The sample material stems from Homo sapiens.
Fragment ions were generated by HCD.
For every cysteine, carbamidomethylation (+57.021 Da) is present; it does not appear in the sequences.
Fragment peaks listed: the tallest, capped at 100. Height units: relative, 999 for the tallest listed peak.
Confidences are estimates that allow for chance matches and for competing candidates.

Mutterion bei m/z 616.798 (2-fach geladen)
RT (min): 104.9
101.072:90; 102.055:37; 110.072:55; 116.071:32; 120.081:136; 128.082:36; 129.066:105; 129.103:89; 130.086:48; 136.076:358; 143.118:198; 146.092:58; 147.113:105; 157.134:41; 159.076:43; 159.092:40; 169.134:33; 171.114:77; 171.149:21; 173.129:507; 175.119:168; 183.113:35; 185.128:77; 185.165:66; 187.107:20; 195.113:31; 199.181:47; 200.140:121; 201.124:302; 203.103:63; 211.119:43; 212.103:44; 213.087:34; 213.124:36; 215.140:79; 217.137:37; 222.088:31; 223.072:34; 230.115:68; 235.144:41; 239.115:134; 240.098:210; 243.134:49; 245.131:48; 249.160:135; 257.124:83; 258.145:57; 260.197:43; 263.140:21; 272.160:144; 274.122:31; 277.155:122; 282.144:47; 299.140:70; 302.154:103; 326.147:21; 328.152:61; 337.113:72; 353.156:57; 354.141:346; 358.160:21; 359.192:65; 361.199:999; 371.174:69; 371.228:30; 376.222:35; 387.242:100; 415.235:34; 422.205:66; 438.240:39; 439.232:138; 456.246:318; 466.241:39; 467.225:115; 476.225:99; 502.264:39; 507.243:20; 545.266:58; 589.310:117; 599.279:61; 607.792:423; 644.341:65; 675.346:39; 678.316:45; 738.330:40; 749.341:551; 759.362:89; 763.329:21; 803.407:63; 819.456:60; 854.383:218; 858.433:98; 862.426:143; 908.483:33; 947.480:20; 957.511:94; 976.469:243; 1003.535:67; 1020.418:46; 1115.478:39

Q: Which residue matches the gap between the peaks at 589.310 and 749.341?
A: The gap is 160.031, which matches cysteine (C) with carbamidomethylation, residue mass 160.031.

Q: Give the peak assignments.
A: 175.119 = y1, 361.199 = y2, 476.225 = y3, 589.310 = y4, 749.341 = y5, 862.426 = y6, 976.469 = y7, 257.124 = b2, 239.115 = b2-18, 240.098 = b2-17, 353.156 = b3-18, 354.141 = b3-17, 466.241 = b4-18, 467.225 = b4-17, 854.383 = b7-18, 101.072 = a1, 607.792 = prec-18(2+), 274.122 = internal-IC, 159.092 = imm. W

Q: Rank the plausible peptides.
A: QQNICLDWR
Reliability: 99%

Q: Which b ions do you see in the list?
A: b2.